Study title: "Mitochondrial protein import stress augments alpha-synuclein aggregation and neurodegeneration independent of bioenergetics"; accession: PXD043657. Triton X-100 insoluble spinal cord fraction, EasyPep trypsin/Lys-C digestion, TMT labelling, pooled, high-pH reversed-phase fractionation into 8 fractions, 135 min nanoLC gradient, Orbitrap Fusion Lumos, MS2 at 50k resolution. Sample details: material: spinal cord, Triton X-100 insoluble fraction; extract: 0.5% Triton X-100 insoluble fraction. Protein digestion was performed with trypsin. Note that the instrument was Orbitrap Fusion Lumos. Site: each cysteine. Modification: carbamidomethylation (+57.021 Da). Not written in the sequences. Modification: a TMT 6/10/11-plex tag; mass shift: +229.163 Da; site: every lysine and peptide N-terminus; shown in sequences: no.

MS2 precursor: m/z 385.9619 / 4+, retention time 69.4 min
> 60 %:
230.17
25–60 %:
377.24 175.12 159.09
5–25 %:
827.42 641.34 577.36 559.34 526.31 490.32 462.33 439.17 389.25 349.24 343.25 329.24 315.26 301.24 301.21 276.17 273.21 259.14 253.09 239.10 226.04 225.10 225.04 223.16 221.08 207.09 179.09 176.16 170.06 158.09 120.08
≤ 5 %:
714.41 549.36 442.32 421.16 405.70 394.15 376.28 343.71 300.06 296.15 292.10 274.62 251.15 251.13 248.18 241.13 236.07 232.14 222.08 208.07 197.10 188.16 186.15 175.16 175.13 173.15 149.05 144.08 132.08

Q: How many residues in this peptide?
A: A total of 10 residues.

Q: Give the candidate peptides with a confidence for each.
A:
- FLSHWDHITR	very strong

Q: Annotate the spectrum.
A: 120.08 [Imm-F], 158.09 [y1-NH3], 159.09 [Imm-W], 175.12 [y1], 197.10 [int SH-CO], 207.09 [int SH-H2O], 223.16 [int HI-CO], 225.10 [int SH], 230.17 [cleaved tag], 251.15 [int HI], 253.09 [int DH], 259.14 [y2-NH3], 276.17 [y2], 349.24 [a1], 377.24 [b1], 389.25 [y3], 405.70 [y6-NH3++], 439.17 [int HWD], 462.33 [a2], 490.32 [b2], 526.31 [y4], 549.36 [a3], 559.34 [b3-H2O], 577.36 [b3], 641.34 [y5], 714.41 [b4], 827.42 [y6]

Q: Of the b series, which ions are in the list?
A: b1, b2, b3 and b4.